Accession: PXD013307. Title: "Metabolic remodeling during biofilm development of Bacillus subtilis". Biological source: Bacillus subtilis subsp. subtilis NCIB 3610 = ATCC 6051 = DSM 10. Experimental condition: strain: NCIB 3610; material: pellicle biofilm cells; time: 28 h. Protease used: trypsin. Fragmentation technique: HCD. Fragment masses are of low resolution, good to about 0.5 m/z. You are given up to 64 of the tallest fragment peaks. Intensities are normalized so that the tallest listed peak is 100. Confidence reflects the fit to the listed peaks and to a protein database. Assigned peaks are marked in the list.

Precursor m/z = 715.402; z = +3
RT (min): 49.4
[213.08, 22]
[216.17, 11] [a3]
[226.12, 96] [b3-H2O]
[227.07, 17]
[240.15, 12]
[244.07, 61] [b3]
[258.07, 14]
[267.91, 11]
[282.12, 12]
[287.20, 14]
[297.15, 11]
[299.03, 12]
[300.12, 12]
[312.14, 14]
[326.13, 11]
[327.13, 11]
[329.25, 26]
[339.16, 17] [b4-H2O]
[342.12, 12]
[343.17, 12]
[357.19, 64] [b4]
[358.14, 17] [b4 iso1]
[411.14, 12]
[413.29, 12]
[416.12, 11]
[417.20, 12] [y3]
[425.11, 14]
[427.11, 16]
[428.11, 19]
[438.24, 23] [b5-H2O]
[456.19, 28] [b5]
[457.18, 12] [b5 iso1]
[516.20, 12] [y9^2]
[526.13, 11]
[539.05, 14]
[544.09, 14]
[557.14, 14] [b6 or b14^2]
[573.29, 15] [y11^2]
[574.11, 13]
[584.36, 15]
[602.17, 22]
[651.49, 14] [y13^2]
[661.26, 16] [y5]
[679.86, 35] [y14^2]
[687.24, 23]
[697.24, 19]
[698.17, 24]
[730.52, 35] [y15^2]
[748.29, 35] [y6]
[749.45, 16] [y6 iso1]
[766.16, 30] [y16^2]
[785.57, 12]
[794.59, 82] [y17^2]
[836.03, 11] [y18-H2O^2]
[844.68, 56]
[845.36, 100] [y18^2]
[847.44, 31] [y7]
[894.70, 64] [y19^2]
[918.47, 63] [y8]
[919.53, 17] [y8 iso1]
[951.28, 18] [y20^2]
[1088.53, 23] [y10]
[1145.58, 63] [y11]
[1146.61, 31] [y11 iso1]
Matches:
#1 GSVLVTGATGGVGGIAVSMLNKR (confidence 99%)
Modified residues: none | Bonds covered: 16 of 22 | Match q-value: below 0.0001 | Source protein: Putative quinone oxidoreductase YhfP (yhfP, O07615) | Location: 152-174 | Taxon: Bacillus subtilis | Precursor neutral mass: 2143.184 Da | Order not fixed by the main ion series: G1-V3, G11-V12, M19-L20, N21-R23